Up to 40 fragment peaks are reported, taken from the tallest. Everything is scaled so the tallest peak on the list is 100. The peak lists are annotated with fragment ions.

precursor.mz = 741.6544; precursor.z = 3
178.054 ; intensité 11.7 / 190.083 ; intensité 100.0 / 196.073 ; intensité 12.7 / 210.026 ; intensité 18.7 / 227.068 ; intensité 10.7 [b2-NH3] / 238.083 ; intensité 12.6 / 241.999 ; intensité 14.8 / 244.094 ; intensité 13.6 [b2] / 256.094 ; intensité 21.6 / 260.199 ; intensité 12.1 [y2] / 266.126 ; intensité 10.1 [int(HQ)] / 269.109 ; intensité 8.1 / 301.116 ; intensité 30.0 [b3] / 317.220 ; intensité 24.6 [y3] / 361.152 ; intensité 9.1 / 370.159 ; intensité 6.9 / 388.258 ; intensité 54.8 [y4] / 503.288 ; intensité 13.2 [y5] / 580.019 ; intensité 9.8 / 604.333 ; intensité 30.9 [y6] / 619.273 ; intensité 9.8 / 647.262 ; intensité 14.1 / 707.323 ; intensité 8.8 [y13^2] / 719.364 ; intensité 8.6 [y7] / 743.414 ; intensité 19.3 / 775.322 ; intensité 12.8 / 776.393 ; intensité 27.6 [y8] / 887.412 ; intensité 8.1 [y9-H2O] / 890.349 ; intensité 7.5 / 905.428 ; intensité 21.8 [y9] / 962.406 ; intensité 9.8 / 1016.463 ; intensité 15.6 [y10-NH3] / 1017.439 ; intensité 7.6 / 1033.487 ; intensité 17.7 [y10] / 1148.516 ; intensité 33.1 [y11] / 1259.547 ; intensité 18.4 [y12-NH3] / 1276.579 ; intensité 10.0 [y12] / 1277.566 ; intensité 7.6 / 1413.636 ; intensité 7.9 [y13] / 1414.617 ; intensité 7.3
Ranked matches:
  DQGGYTM(cam)HQDQEGDTDAGLK, very low, 35%
  (cam)-DQGGYTMHQDQEGDTDAGLK, very low, 20%

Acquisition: The sample was taken from Homo sapiens. Conditions of this sample: material: postmortem brain; clinical group: progressive supranuclear palsy; treatment: pull-down with T18 anti-misfolded tau antibody. Digestion protease: trypsin. Precursors were fragmented using HCD; instrument: Q Exactive.